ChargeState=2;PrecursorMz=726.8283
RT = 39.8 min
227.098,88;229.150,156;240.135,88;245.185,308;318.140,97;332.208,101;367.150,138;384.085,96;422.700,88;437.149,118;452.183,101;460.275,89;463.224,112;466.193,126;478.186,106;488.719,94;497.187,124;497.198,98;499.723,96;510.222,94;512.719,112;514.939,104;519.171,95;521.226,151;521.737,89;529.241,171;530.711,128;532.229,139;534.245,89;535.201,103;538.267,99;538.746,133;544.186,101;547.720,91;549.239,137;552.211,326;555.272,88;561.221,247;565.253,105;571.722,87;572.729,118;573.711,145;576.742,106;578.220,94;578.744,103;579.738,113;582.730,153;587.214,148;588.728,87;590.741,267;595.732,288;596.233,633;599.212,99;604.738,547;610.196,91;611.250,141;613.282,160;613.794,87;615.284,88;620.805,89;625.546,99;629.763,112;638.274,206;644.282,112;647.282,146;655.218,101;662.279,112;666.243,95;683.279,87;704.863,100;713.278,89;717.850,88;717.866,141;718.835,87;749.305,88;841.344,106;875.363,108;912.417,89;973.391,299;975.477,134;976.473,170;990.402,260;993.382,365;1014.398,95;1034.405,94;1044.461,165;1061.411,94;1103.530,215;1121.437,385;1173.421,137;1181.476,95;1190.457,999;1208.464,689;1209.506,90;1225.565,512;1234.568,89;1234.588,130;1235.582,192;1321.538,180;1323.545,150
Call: SMMQDREDQSIL, 99%
PTMs: none; Calculated mass: 1451.6385 Da; Precursor mass error: +2.5 ppm; Intensity explained: 36%; Cleavages seen: 8 of 11; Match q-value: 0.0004; Residues whose order the peaks leave open: S1-M2, D5-R6, E7-D8
Interpreted peaks:
b10-H2O	1190.457
b10	1208.464
b10-NH3++	596.233
b10++	604.738
b9	1121.437
b8	993.382
b9-H2O++	552.211
y2	245.185
b10-H2O++	595.732
b9++	561.221
y9	1103.530
b11	1321.538
y8	975.477
b8++	497.187
b4	478.186
y4	460.275
y10	1234.568
b6	749.305

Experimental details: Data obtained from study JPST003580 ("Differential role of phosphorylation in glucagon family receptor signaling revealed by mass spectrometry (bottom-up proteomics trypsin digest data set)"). Species of origin: Homo sapiens. Sample details: strain: FreeStyle 293-F; material: cells; treatment: glucagon (1-29); dose: 1 µM; time: 10 min. Proteolysis was carried out with trypsin.